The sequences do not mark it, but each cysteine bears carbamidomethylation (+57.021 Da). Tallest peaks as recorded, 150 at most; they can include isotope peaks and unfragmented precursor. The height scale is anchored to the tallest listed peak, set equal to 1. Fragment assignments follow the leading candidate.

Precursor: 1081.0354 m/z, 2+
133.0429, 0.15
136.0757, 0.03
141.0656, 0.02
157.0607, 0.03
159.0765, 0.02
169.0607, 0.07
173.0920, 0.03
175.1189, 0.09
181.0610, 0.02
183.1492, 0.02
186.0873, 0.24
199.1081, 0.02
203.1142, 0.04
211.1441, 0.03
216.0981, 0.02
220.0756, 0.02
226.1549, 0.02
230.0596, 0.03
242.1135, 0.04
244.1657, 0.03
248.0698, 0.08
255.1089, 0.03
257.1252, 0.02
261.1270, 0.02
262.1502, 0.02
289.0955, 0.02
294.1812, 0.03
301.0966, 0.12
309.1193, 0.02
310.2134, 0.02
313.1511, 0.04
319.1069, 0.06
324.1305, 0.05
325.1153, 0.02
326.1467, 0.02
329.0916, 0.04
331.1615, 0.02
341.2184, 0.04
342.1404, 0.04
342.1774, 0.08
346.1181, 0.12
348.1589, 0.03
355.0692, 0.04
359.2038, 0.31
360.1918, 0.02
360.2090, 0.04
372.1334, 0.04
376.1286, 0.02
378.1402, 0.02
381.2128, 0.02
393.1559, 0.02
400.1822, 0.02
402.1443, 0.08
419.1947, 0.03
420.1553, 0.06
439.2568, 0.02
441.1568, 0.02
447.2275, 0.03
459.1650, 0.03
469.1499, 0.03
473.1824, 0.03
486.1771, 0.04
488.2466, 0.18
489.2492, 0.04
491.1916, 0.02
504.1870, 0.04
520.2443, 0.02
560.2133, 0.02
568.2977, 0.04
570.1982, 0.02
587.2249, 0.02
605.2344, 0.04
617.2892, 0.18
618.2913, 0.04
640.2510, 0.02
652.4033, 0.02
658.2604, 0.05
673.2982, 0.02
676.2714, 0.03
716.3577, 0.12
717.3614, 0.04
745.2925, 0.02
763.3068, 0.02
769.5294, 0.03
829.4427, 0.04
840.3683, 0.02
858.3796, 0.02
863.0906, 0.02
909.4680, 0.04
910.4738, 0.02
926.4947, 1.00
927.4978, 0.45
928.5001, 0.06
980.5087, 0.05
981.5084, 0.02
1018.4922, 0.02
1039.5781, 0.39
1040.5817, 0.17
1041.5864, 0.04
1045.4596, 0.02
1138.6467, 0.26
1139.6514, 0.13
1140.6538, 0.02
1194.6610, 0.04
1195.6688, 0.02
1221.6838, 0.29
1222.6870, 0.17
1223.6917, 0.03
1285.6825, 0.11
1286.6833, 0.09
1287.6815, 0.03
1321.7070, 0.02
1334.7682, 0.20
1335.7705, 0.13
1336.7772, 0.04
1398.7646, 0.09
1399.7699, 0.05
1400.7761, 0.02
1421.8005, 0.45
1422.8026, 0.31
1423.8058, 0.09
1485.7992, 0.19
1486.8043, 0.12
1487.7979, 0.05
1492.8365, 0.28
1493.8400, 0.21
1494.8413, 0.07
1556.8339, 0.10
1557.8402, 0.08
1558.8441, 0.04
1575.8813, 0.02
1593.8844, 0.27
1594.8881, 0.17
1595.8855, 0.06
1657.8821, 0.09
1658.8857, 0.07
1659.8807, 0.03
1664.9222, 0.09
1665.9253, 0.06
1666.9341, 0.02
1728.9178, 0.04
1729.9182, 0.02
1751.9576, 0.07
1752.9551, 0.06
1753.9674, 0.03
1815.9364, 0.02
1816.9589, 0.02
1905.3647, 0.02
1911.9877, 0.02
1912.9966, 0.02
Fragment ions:
y8	926.4947
y8 M+1	927.4978
y13-CH4SO	1421.8005
y9	1039.5781
y13-CH4SO M+1	1422.8026
y3	359.2038
y11-CH4SO	1221.6838
y14-CH4SO	1492.8365
y15-CH4SO	1593.8844
y10	1138.6467
b2	186.0873
y14-CH4SO M+1	1493.8400
y12-CH4SO	1334.7682
y13	1485.7992
y4	488.2466
y5	617.2892
y15-CH4SO M+1	1594.8881
y11-CH4SO M+1	1222.6870
y9 M+1	1040.5817
Imm-C(cam)	133.0429
y12-CH4SO M+1	1335.7705
y10 M+1	1139.6514
y6	716.3577
y13 M+1	1486.8043
b3	346.1181
internal-CSA-H2O	301.0966
y11	1285.6825
y14	1556.8339
y15	1657.8821
y13-CH4SO M+2	1423.8058
y16-CH4SO	1664.9222
y1	175.1189
y12	1398.7646
y11 M+1	1286.6833
y14 M+1	1557.8402
internal-CS	248.0698
y3-NH3	342.1774
y14-CH4SO M+2	1494.8413
y15 M+1	1658.8857
y17-CH4SO	1751.9576
b2-NH3	169.0607
y8 M+2	928.5001
y17-CH4SO M+1	1752.9551
internal-CSA	319.1069
y15-CH4SO M+2	1595.8855
internal-CSAT	420.1553
y16-CH4SO M+1	1665.9253
y13 M+2	1487.7979
b7-H2O	658.2604
y12 M+1	1399.7699
internal-PLVEE	568.2977
y3 M+1	360.2090
y4 M+1	489.2492
b6	605.2344
y5 M+1	618.2913
y12-CH4SO M+2	1336.7772
y9 M+2	1041.5864
b3-NH3	329.0916
y6 M+1	717.3614
b5	504.1870
y16	1728.9178
y8-NH3	909.4680
b5-H2O	486.1771
y7	829.4427
y14 M+2	1558.8441
internal-LP	211.1441
internal-AT	173.0920
y11 M+2	1287.6815
y11-CH4SO M+2	1223.6917
internal-CS-H2O	230.0596
internal-SLM[Oxidation]	348.1589
internal-SLM[Oxidation]V	447.2275
b7	676.2714
y17-CH4SO M+2	1753.9674
y15 M+2	1659.8807
internal-ASLM[Oxidation]	419.1947
internal-VLP	310.2134
y18-CH4SO M+1	1912.9966
internal-SA	159.0765
y16-CH4SO M+2	1666.9341
y10 M+2	1140.6538
internal-QC	289.0955
internal-QCS	376.1286
y18-CH4SO	1911.9877
b8-H2O	745.2925
internal-LP-CO	183.1492
internal-CS-CO	220.0756
y8-NH3 M+1	910.4738
internal-PLVE	439.2568
b6-H2O	587.2249
b8	763.3068
internal-SATA	331.1615
internal-LM[Oxidation]	261.1270
internal-SA-H2O	141.0656
y16 M+1	1729.9182
y2	262.1502
b9-H2O	858.3796
y17	1815.9364
y12 M+2	1400.7761
Match: GQCSATASLM[Oxidation]VLPLVEEPSR
Probability correct: 99%
Bond coverage: 18 of 19
From protein: Titin (TTN, Q8WZ42)
Protein positions: 34140-34159
Species: Homo sapiens
Residues the ladder does not order: G1-Q2

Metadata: organism=Homo sapiens. Experimental condition: clinical group: histologically normal; time: fetal; material: heart; extract: SDS-PAGE gel protein fractionation; method: gel fractionation, LTQ Orbitrap Velos; fraction: 02. The protease here was trypsin. Acquired with HCD fragmentation.